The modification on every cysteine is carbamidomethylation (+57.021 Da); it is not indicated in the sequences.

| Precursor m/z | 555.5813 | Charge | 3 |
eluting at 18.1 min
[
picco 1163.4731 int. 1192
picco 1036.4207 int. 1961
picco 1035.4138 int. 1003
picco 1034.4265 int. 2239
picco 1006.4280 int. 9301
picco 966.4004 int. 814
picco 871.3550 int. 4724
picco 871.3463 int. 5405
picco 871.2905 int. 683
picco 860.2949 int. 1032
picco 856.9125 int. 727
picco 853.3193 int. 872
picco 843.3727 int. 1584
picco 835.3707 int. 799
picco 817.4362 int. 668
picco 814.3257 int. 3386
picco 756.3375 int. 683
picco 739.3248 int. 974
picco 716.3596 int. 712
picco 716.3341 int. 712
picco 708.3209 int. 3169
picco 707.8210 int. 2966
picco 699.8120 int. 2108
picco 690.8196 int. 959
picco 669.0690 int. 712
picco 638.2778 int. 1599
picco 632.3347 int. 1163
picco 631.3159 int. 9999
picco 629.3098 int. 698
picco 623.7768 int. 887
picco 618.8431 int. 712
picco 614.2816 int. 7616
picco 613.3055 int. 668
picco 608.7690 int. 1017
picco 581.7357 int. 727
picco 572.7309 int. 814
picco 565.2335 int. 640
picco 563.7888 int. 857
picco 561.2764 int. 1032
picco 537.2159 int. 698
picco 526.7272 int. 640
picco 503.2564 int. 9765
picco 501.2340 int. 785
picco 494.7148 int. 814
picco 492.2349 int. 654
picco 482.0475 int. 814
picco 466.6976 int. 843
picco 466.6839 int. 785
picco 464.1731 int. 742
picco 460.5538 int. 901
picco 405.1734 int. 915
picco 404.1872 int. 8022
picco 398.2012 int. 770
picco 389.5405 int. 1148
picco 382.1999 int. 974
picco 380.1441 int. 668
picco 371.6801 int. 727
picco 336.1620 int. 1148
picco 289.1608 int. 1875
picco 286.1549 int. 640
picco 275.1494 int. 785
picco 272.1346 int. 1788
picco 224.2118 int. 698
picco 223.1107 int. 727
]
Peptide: SYERYDGYQVDNR, probability 99%
Modified residues: none
Elemental formula: C71H101N21O26
Mass error: -0.4 ppm
Intensity explained: 60%
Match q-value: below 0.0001
Taxon: Caulobacter vibrioides
Neutral mass: 1663.722 Da
Peak identities: 289.1608 = y2 | 404.1872 = y3 | 503.2564 = y4 | 631.3159 = y5 | 707.8210 = y11(2+) | 380.1441 = b3 | 814.3257 = b6 | 871.3550 = b7 | 1034.4265 = b8 | 581.7357 = b9(2+) | 272.1346 = y2-NH3 | 613.3055 = y5-H2O | 614.2816 = y5-NH3 | 572.7309 = b9-H2O(2+) | 223.1107 = a2 | 1006.4280 = a8 | 464.1731 = int DGYQ | 708.3209 = y11(2+) isotope

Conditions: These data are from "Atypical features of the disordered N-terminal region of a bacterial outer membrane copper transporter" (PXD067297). The sample under study is from Caulobacter vibrioides NA1000. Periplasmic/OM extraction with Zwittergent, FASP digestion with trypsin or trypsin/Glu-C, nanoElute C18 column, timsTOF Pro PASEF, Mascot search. Conditions of this sample: strain: NA1000; medium: PYE. The digesting enzyme was trypsin. Tandem mass spectra were obtained on timsTOF Pro.